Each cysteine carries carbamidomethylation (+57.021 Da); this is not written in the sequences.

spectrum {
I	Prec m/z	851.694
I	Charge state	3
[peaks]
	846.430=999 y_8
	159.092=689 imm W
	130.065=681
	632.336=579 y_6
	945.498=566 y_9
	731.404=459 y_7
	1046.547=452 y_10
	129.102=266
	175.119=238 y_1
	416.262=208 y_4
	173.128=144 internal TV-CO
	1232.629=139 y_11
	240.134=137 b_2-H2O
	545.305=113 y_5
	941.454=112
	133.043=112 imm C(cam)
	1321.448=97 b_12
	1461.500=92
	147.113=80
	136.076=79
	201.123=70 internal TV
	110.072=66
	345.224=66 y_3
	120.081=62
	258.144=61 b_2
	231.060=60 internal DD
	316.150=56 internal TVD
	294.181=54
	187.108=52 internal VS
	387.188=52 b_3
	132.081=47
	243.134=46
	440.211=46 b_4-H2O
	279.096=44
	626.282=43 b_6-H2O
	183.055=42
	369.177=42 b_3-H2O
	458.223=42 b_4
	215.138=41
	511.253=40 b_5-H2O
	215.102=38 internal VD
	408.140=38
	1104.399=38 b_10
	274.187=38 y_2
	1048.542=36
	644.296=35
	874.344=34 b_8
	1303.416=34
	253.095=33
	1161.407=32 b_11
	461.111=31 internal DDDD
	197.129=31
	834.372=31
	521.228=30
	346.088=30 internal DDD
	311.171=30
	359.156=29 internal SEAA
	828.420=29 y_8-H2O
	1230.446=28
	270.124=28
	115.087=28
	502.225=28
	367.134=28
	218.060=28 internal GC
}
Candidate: EKEAADDDDDGCWTVDVSEAAVR
Estimated confidence: 99%
Elemental formula: C103H157N29O45S | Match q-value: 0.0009 | Order not fixed by the main ion series: E1-K2, A5-D8

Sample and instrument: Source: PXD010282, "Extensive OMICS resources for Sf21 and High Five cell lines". The study's record names Spodoptera frugiperda and Trichoplusia ni. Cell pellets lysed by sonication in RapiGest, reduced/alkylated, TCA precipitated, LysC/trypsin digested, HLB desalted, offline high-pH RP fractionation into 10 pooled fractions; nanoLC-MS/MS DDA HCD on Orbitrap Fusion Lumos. Experimental condition: strain: Sf21; material: cells; extract: tryptic peptides, high pH reversed-phase prefractionated; method: MaxQuant Andromeda peak list, HCD FTMS. Enzyme used for proteolysis: trypsin. Fragment m/z values are singly charged equivalents where a charge could be assigned, and as recorded otherwise.